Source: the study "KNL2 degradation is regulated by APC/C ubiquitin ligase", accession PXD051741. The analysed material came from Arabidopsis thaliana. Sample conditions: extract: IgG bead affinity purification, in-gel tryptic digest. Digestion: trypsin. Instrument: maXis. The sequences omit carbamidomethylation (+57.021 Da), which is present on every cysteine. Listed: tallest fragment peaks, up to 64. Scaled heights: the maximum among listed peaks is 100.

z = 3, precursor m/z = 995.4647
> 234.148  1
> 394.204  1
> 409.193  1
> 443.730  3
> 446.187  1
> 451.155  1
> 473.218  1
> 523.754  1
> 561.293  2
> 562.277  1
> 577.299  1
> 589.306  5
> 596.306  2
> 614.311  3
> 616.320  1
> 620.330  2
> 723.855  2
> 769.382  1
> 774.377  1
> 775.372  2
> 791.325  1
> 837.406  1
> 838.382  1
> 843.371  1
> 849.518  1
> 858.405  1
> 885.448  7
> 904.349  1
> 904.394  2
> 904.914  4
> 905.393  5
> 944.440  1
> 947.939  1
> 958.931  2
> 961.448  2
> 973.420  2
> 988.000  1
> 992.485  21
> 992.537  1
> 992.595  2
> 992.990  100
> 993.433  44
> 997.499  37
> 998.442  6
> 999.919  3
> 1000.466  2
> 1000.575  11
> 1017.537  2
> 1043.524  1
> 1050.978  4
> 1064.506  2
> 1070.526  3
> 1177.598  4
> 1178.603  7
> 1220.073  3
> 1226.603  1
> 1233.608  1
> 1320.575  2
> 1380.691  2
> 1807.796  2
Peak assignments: {"885.448": "y8", "1070.526": "y10 +GQ", "1233.608": "y11 +Y", "1807.796": "y17", "904.394": "y17^2+", "409.193": "b3 +DRH", "1064.506": "b10", "1177.598": "b11 +I", "589.306": "b11^2+", "723.855": "b14^2+ +PGD", "523.754": "b10-H2O^2+"}
Peptide matches:
#1 DRHPITEGSAIPGDSM(+15.99)AYGQPLQAGDER - 90%
Modified residues: oxidation on M16; Formula: C124H194N38O46S; Precursor error: -0.2 ppm; Explained intensity: 9%; Bond coverage: 7 of 27; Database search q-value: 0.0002; Order not shown by the fragments: D1-H3, P4-A10, P12-D14, S15-A17, G19-Q20, P21-R28